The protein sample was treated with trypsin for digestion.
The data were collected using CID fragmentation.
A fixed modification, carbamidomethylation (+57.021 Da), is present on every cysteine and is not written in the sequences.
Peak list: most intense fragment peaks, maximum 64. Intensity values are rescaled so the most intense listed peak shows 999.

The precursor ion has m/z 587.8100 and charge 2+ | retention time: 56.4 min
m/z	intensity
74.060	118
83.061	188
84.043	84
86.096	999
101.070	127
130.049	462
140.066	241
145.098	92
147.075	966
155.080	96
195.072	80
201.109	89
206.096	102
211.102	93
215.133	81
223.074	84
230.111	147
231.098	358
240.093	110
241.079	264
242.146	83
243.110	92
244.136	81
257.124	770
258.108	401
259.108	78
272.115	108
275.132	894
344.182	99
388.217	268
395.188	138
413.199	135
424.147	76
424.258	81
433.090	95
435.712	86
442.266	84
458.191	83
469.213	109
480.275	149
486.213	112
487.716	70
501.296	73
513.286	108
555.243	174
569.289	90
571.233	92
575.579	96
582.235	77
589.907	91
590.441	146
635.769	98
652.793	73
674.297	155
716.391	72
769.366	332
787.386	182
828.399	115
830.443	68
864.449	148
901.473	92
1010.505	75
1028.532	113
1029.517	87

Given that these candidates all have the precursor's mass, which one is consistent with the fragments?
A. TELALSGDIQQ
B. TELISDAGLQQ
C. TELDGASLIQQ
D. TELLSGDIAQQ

TELDGASLIQQ, candidate C.

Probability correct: 0.90
Labelled peaks:
147.075: y_1 +Q
275.132: y_2 +Q
388.217: y_3 +I
501.296: y_4 +L
716.391: y_7 +GAS
231.098: b_2 +TE
344.182: b_3 +L
674.297: b_7
787.386: b_8 +L
1028.532: b_10 +IQ
130.049: y_1-NH3
257.124: y_2-H2O
258.108: y_2-NH3
769.366: b_8-H2O
1010.505: b_10-H2O
74.060: a_1
442.266: internal SLIQ
86.096: L/I immonium
101.070: Q immonium